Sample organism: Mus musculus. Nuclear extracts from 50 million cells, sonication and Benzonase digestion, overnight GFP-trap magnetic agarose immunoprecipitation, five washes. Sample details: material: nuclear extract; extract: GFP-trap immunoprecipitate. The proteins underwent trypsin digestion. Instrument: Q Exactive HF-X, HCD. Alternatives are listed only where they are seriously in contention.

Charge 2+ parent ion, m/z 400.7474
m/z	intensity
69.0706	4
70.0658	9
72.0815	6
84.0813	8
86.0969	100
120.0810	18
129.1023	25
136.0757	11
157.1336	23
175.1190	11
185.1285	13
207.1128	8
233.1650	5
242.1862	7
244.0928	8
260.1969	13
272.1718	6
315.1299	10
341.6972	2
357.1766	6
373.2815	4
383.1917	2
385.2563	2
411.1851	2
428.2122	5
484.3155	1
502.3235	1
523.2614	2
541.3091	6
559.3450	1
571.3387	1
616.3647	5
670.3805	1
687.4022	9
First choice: IANELKL
Match probability: 0.95
PTMs: none
Molecular formula: C36H65N9O11
Precursor error: -0.1 ppm
Explained intensity: 64%
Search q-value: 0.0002
Neutral mass: 799.480 Da
Labelled peaks:
260.1969 → y2
373.2815 → y3
502.3235 → y4
616.3647 → y5
687.4022 → y6
185.1285 → b2
428.2122 → b4
242.1862 → y2-H2O
484.3155 → y4-H2O
670.3805 → y6-NH3
411.1851 → b4-NH3
157.1336 → a2
244.0928 → int NE
315.1299 → int ANE
357.1766 → int NEL
84.0813 → immonium K-NH3
86.0969 → immonium L/I